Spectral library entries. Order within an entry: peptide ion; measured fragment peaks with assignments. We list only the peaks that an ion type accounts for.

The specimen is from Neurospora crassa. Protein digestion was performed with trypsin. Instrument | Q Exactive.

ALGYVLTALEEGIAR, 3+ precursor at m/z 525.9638
Peak: 959.517 / 242 y9
Peak: 858.465 / 233 y8
Peak: 787.426 / 234 y7
Peak: 674.348 / 820 y6
Peak: 656.339 / 177 y6-H2O
Peak: 545.306 / 684 y5
Peak: 504.278 / 46 b5
Peak: 416.262 / 798 y4
Peak: 359.242 / 52 y3
Peak: 320.161 / 230 GYV internal
Peak: 246.156 / 319 y2
Peak: 242.150 / 161 b3
Peak: 229.130 / 124 y2-NH3
Peak: 185.128 / 406 b2
Peak: 175.119 / 763 y1
Peak: 158.093 / 188 y1-NH3
Peak: 157.134 / 999 a2
Peak: 136.076 / 574 Y immonium
Peak: 102.055 / 285 E immonium
Confidence: confident